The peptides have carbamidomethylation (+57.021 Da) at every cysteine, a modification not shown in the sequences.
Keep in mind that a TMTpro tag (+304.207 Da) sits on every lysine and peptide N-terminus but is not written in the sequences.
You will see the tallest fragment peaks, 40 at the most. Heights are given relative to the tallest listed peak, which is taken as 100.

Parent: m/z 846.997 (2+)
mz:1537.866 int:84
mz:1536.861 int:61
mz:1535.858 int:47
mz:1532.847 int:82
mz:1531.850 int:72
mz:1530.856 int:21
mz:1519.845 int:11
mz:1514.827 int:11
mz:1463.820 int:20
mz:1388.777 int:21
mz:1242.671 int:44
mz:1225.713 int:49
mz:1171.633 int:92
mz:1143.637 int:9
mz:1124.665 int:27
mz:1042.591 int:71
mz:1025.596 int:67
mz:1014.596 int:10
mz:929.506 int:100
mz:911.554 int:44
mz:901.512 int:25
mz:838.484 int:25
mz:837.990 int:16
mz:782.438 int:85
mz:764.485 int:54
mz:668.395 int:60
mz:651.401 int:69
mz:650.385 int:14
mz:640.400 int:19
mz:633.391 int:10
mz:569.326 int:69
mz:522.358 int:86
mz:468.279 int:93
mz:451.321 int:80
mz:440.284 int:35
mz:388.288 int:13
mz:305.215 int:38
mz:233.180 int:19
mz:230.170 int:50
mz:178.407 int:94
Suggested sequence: YTVNFLEAK
Est. probability: 0.99
Mods: only the fixed ones
Theoretical neutral mass: 1691.9744 Da
Protein match: Histone-arginine methyltransferase CARM1 (CARM1, Q86X55)
Location: 355-363
Stretches of unproven order: none
Peak assignments: whole tag (305.215); a1 (440.284); y1 (451.321); b1 (468.279); y2 (522.358); b2 (569.326); y3-H2O (633.391); a3 (640.400); b3-H2O (650.385); y3 (651.401); b3 (668.395); y4 (764.485); b4 (782.438); precursor-H2O++ (837.990); precursor-NH3++ (838.484); a5 (901.512); y5 (911.554); b5 (929.506); a6 (1014.596); y6 (1025.596); b6 (1042.591); y7 (1124.665); a7 (1143.637); b7 (1171.633); y8 (1225.713); b8 (1242.671)

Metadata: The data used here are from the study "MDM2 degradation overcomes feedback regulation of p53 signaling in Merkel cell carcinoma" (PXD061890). This one is from Homo sapiens. Cleaved with trypsin. Instrument used: Orbitrap Fusion Lumos. Fragmentation used: HCD.